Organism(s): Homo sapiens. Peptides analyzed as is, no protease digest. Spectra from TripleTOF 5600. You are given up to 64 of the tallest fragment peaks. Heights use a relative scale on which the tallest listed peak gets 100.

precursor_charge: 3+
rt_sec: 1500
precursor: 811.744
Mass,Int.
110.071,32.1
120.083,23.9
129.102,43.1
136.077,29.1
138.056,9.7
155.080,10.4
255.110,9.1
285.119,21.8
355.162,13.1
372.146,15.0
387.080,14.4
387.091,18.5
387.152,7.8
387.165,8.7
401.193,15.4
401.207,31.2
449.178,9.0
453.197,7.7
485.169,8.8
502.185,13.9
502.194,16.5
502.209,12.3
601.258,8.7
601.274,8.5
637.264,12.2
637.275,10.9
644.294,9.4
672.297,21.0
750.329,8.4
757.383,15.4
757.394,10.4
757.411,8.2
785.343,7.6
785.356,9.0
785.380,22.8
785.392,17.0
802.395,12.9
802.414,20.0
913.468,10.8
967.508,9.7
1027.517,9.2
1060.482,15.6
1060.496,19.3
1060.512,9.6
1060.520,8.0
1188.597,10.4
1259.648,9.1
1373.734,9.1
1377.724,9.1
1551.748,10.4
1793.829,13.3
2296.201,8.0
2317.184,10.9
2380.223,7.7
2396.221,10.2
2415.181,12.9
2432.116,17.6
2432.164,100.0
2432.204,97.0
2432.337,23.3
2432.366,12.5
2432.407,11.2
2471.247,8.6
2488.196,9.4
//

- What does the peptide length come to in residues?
  20 residues.

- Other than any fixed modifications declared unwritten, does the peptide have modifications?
  No, none to report.

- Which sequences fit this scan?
  DRDDVALKNFAKYFLHQSHE
Match confidence: high, 99%

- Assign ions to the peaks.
  imm. H 110.071; imm. F 120.083; imm. Y 136.077; b2-NH3 255.110; y2 285.119; y3 372.146; b3 387.165; b4-NH3 485.169; b4 502.185; b5 601.258; y5 637.264; a6 644.294; b6 672.297; y6 750.329; a7 757.383; b7 785.380; b8 913.468; b16++ 967.508; b9 1027.517; y8 1060.482; y9 1188.597; y10 1259.648; b12 1373.734

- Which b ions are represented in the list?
  b3, b4, b5, b6, b7, b8, b9, b12 and b16.

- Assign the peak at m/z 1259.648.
  The ion observed at m/z 1259.648 is y10. It represents the last 10 residues (AKYFLHQSHE), charge 1+.